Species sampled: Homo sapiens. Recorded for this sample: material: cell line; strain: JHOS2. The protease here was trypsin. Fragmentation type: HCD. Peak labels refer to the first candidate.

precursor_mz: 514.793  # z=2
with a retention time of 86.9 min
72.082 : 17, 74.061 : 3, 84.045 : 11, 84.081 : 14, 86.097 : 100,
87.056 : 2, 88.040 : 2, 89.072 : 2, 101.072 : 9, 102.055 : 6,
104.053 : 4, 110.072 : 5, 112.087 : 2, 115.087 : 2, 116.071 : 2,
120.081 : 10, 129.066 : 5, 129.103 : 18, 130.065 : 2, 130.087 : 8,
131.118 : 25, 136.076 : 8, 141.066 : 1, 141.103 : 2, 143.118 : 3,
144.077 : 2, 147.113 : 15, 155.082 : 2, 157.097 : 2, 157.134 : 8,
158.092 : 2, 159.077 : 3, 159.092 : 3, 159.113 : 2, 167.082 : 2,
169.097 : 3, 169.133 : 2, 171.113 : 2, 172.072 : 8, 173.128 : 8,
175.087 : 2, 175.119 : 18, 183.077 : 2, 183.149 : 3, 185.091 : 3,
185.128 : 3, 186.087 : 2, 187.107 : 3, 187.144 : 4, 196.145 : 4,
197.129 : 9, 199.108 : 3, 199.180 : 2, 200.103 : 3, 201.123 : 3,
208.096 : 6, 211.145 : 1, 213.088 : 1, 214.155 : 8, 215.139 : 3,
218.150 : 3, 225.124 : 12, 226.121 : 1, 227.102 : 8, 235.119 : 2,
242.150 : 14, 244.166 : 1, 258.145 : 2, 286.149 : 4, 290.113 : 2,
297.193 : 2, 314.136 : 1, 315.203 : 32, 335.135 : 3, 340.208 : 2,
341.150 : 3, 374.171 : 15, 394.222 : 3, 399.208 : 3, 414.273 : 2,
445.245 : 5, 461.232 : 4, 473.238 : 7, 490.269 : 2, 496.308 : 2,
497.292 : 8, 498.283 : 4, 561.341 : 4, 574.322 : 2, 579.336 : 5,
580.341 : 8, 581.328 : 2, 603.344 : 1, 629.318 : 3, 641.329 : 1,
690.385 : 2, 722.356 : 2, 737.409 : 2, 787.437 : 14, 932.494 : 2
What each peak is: y1 147.113; y2 218.150; y3 315.203; y4 414.273; y5 561.341; y6 690.385; y7 787.437; y7^2 394.222; b2 242.150; y1-18 129.103; y1-17 130.087; y2-17 201.123; y3-18 297.193; b2-17 225.124; a2 214.155; PA-28 internal 141.103; PA internal 169.097; VP-28 internal 169.133; VP internal 197.129; PE-28 internal 199.108; QP internal 226.121; PE internal 227.102; PEF internal 374.171; PEFV internal 473.238; PEFVPA internal 641.329; Imm-V 72.082; Imm-E-18 84.045; Imm-K-17 84.081; Imm-L/I 86.097; Imm-Q 101.072; Imm-E 102.055; Imm-F 120.081
Top hit: LQPEFVPAK
Confidence: 99%
Runners-up: -
Modified residues: none
Theoretical neutral mass: 1027.5702 Da
Protein: Tetratricopeptide repeat protein 17 (TTC17, Q96AE7)
Organism: Homo sapiens
Stretches of unproven order: L1-Q2